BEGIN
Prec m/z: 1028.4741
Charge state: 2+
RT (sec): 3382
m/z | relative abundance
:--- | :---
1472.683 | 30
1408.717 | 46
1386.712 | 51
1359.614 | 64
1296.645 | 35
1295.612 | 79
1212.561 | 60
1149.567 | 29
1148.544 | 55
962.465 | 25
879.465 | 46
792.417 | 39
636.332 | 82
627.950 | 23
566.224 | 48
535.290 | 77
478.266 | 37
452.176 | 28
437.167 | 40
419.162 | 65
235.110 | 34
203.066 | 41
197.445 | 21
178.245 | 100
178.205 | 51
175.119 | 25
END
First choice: SDFSFLFDAM[Oxidation]SGVTGPYAK
Posterior probability: 0.99
Elemental formula: C94H134N20O30S
Mass error: +2.0 ppm
Protein match: Uncharacterized protein (I4F81_012622, A0ACC3CJL4)
Protein positions: 226-244
Measured neutral mass: 2054.934 Da
Order not fixed by the main ion series: S1-D2, F3-S4, D8-M10, G12-V13, P16-K19
Annotated peaks: 636.332: y6, 535.290: y5, 419.162: b4-H2O, 1359.614: y13, 1212.561: y12, 566.224: b5-H2O, 1408.717: y14-CH4SO, 879.465: y9, 203.066: b2, 437.167: b4, 792.417: y8, 478.266: y4, 235.110: FS internal, 1472.683: y14

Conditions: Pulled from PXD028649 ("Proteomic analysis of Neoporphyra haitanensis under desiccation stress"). The sample was obtained from Pyropia haitanensis. Experimental condition: material: thalli; treatment: desiccation to 5% relative water content. Protease for the digest: trypsin. Instrument: Orbitrap Fusion Lumos (fragmentation by HCD).